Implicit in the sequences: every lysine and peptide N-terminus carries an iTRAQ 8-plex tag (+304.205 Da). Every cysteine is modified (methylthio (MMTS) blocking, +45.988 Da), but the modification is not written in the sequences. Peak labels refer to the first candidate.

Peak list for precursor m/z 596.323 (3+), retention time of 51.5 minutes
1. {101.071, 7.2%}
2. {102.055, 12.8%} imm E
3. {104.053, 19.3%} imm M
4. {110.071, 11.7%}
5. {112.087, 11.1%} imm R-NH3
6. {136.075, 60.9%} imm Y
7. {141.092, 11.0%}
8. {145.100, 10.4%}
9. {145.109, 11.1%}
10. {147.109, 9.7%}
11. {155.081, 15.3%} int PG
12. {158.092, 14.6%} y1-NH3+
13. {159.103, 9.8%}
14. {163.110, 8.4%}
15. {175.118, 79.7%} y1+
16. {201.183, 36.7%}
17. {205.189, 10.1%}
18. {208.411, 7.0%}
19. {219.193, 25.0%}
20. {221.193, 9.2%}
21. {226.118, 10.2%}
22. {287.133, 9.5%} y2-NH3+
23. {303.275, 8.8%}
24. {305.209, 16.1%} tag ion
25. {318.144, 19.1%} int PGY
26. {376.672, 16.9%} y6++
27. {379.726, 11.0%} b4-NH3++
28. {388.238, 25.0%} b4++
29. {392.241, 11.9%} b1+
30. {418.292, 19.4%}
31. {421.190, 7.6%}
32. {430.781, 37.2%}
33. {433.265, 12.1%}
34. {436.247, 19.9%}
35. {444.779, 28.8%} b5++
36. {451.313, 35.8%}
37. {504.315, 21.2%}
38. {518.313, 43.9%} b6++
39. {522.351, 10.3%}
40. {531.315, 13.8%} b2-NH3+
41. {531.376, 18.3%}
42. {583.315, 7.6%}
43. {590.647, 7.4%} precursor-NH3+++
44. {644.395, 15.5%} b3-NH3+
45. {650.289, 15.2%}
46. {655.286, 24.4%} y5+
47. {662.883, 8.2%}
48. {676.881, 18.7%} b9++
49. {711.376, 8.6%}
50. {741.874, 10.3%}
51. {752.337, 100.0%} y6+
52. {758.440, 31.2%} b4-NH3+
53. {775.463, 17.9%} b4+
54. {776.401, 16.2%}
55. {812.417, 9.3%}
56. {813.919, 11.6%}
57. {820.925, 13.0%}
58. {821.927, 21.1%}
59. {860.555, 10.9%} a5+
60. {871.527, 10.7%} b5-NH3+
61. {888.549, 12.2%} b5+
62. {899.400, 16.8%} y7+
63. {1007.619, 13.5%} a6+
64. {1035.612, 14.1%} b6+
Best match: SRLNLFPGYMER
Probability correct: 99%
Next best: none close
Formula: C73[13C]7H127N22[15N]O21S; Calculated monoisotopic mass: 1785.9503 Da; Intensity explained: 59%; Backbone bonds with an ion: 7 of 11; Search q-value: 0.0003; Residues whose order the peaks leave open: R2-N4, G8-Y9, M10-E11

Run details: The specimen is from Triticum aestivum. Experimental condition: strain: near-isogenic line pair qDSI.4B.1-8; material: flag leaf; time: 7 days after anthesis; fraction: 8. The proteins underwent trypsin digestion. The instrument in this experiment was Q Exactive HF.